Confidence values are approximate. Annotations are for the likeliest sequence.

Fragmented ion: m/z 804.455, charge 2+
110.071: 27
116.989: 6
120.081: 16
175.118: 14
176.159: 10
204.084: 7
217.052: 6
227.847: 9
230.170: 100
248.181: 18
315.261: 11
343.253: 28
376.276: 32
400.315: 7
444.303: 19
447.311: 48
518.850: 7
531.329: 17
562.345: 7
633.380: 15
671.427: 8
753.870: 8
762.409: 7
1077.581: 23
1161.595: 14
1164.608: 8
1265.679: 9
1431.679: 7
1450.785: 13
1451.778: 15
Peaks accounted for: 230.170 = tag ion | 447.311 = y2 | 376.276 = y1 | 343.253 = b1 | 1077.581 = y8 | 444.303 = b2 | 531.329 = b3 | 120.081 = imm F | 633.380 = y4 | 1161.595 = b9 | 315.261 = a1 | 1265.679 = y10 | 1164.608 = y9 | 762.409 = y5 | 562.345 = y3
Best match: [+229.1629]-LTSPAFEADAK[+229.1629]
Chance of being right: 99%
Modifications: a TMT 6/10/11-plex tag on the N-terminus and a TMT 6/10/11-plex tag on K11 | Molecular formula: C67[13C]8H120N14[15N]2O22 | Matched intensity: 69% | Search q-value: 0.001 | Protein: Inactive serine protease 35 (PRSS35, Q8N3Z0) | Species: Homo sapiens | Precursor neutral mass: 1606.895 Da | Residues whose order the peaks leave open: P4-F6

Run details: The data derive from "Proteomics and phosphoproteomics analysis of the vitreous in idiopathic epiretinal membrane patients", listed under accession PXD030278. The sample was taken from Homo sapiens. The sample: material: vitreous humor. Digestion: trypsin. Measured on Orbitrap Exploris 480 (HCD).